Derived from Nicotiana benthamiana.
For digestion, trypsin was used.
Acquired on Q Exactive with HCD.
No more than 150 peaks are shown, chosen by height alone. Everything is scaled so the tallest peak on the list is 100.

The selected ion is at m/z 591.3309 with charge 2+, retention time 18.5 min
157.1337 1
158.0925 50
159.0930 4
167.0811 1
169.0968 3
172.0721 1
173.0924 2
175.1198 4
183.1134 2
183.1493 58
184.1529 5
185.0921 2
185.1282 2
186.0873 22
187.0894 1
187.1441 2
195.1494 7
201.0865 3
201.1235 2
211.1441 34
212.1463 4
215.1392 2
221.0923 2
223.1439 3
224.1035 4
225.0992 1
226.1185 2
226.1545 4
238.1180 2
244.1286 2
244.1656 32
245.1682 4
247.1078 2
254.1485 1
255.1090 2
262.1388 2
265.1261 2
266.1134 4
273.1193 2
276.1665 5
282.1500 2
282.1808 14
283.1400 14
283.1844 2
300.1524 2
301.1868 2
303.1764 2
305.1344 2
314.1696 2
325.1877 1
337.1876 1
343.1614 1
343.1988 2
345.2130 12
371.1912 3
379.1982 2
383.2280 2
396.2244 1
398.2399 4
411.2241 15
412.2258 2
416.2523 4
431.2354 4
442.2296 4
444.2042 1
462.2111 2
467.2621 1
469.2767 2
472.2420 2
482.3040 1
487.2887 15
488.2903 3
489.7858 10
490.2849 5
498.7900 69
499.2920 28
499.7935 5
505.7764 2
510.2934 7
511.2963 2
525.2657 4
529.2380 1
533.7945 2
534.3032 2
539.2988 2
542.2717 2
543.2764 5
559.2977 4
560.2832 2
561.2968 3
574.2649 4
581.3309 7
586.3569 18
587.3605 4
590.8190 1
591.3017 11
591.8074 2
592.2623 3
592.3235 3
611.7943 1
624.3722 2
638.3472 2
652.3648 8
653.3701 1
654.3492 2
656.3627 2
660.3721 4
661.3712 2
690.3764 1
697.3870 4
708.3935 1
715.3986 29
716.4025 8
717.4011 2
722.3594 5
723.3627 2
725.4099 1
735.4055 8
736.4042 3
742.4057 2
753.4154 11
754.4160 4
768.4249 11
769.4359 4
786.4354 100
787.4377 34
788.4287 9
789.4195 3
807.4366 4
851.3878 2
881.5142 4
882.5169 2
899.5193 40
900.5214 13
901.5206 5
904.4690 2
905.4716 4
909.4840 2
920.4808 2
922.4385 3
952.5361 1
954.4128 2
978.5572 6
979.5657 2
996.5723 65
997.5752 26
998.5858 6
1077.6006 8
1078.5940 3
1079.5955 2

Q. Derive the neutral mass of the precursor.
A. 1180.647 Da; that is (m/z − 1.00728) times 2.

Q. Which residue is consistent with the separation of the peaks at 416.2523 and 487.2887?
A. A gap of 71.0364 fits alanine (A), residue mass 71.0371.

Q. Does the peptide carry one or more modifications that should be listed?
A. No modifications to list.

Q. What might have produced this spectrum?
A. {"NAPIAEVAATPK": "99%"}

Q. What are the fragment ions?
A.
244.1656: y2 +PK
345.2130: y3 +T
416.2523: y4 +A
487.2887: y5 +A
586.3569: y6 +V
715.3986: y7 +E
786.4354: y8 +A
899.5193: y9 +I
996.5723: y10 +P
498.7900: y10 2+
534.3032: y11 2+ +A
186.0873: b2 +NA
283.1400: b3 +P
396.2244: b4 +I
467.2621: b5 +A
226.1545: y2-H2O
398.2399: y4-H2O
469.2767: y5-H2O
697.3870: y7-H2O
768.4249: y8-H2O
881.5142: y9-H2O
978.5572: y10-H2O
489.7858: y10-H2O 2+
265.1261: b3-H2O
266.1134: b3-NH3
379.1982: b4-NH3
920.4808: b10-H2O
158.0925: a2
157.1337: int IA-CO
169.0968: int AP
173.0924: int AT
183.1493: int PI-CO
185.1282: int IA
201.0865: int AE
211.1441: int PI
226.1185: int AAT-H2O
244.1286: int AAT
282.1808: int API
314.1696: int IAE
343.1988: int VAAT
371.1912: int AEVA
411.2241: int PIAE
510.2934: int PIAEV
581.3309: int PIAEVA
184.1529: int PI-CO M+1
187.0894: b2 M+1
212.1463: int PI M+1
245.1682: y2 M+1
283.1844: int API M+1
412.2258: int PIAE M+1
488.2903: y5 M+1
490.2849: y10-H2O 2+ M+1
499.2920: y10 2+ M+1
499.7935: y10 2+ M+2
511.2963: int PIAEV M+1
587.3605: y6 M+1
716.4025: y7 M+1
717.4011: y7 M+2
787.4377: y8 M+1
882.5169: y9-H2O M+1
900.5214: y9 M+1
901.5206: y9 M+2
979.5657: y10-H2O M+1
997.5752: y10 M+1
998.5858: y10 M+2